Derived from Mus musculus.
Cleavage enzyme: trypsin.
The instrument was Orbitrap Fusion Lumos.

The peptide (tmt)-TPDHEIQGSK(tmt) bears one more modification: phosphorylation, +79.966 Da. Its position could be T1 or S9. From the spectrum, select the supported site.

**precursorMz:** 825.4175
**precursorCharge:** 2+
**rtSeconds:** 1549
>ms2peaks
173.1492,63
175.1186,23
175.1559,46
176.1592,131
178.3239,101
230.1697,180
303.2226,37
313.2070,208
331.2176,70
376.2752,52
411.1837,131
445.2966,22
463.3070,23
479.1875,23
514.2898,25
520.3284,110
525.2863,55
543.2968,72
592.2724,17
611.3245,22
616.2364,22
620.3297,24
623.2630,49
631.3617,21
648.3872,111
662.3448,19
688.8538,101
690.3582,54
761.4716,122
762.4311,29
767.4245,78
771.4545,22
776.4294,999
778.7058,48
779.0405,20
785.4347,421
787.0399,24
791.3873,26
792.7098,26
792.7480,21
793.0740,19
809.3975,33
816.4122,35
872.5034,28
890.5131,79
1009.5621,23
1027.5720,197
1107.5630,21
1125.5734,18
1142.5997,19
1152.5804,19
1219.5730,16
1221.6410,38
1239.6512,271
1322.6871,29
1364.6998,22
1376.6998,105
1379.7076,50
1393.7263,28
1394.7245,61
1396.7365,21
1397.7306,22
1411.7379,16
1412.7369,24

Checked against b1 at 411.1837, y7 at 1027.5720 and y9 at 1239.6512: T1 fits, no fit for S9. The modification sits at T1, so the peptide is (tmt)-T(ph)PDHEIQGSK(tmt).

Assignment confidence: secure
Peak annotations:
230.1697 → whole tag
376.2752 → y1
411.1837 → b1
445.2966 → y2-H2O
463.3070 → y2
479.1875 → int(PDHE)
514.2898 → y7^2+
520.3284 → y3
525.2863 → b3-H3PO4
592.2724 → int(PDHEI)
611.3245 → y9-H2O^2+
620.3297 → y9^2+
623.2630 → b3
631.3617 → y4-NH3
648.3872 → y4
662.3448 → b4-H3PO4
761.4716 → y5
776.4294 → p-H3PO4^2+
791.3873 → b5-H3PO4
816.4122 → p-H2O^2+
872.5034 → y6-H2O
890.5131 → y6
1009.5621 → y7-H2O
1027.5720 → y7
1125.5734 → y8-NH3
1142.5997 → y8
1221.6410 → y9-H2O
1239.6512 → y9